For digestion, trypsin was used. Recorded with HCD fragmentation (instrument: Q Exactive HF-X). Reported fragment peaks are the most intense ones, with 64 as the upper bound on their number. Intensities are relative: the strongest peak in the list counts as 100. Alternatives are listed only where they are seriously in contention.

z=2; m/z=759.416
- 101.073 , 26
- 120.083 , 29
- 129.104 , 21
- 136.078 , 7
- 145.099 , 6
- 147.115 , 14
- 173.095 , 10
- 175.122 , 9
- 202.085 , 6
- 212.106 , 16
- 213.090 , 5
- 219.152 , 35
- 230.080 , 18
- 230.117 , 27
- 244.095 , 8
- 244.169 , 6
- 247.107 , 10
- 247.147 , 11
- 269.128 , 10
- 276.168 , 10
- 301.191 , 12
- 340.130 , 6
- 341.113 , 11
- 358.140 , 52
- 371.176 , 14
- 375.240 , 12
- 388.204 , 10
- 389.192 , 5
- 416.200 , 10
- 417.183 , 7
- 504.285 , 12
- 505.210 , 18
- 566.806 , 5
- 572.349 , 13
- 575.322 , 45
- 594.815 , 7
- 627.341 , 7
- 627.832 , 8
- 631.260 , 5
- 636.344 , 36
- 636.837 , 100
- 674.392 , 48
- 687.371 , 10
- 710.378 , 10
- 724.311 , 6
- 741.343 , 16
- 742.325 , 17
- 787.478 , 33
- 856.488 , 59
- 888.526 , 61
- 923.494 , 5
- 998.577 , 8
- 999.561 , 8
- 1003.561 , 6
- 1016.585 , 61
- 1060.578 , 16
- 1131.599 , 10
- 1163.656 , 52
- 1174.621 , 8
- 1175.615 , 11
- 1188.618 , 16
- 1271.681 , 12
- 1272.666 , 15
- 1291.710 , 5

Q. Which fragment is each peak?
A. 147.115 = y1+ +K, 856.488 = y7+, 1003.561 = y8+ +F, 1060.578 = y9+ +G, 1174.621 = y10+ +N, 1271.681 = y11+ +P, 636.344 = y11++, 247.147 = b2+ +VF, 129.104 = y1-H2O+, 627.341 = y11-H2O++, 627.832 = y11-NH3++, 219.152 = a2+, 269.128 = internal PNG, 416.200 = internal FPNG, 710.378 = internal PQELLE, 101.073 = imm Q, 120.083 = imm F, 1175.615 = y10+ iso1

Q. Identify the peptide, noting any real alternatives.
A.
- VFPNGFPQELLEK (prob. 99%)

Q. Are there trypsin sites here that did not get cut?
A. There are none.

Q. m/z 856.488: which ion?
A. The signal at m/z 856.488 is annotated y7+: the last 7 residues (PQELLEK), charge 1+.